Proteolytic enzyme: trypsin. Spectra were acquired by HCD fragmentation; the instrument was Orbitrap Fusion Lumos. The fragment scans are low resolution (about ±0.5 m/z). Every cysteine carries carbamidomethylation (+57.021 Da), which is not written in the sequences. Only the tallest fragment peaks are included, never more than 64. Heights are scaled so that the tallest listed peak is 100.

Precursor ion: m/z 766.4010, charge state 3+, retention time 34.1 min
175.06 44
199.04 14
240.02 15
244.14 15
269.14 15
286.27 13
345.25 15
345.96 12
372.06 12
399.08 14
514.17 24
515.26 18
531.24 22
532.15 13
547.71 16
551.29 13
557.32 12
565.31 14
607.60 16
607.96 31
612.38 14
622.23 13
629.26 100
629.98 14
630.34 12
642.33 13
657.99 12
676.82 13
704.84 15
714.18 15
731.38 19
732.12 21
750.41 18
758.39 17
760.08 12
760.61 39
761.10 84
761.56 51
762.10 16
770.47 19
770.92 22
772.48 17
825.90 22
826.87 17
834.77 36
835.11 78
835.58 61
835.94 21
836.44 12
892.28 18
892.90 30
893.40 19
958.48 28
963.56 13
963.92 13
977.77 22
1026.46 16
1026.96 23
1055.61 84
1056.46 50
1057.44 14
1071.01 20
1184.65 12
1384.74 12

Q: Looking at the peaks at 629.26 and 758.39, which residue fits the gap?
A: Measured gap 129.13 versus residue mass 129.04: a match to glutamate (E).

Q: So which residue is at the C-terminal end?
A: R, arginine.

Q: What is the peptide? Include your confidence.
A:
#1 RLEDDERQSIPSVLQGEVAR (confidence 99%)

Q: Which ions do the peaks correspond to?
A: 629.26 [b(5)] | 1055.61 [y(10)] | 835.11 [y(15) 2+] | 761.56 [y(14)-H2O 2+] | 1056.46 [y(10) iso1] | 175.06 [y(1)] | 760.61 [prec-H2O 3+] | 892.90 [y(16) 2+] | 958.48 [y(9)] | 1026.96 [b(18) 2+] | 825.90 [y(15)-H2O 2+] | 770.92 [y(14) 2+] | 531.24 [y(5)] | 1071.01 [y(19) 2+] | 772.48 [y(7)] | 758.39 [b(6)] | 345.25 [y(3)] | 704.84 [b(12)-H2O 2+] | 565.31 [b(9) 2+] | 399.08 [b(3)] | 622.23 [b(10) 2+] | 676.82 [y(18) 3+]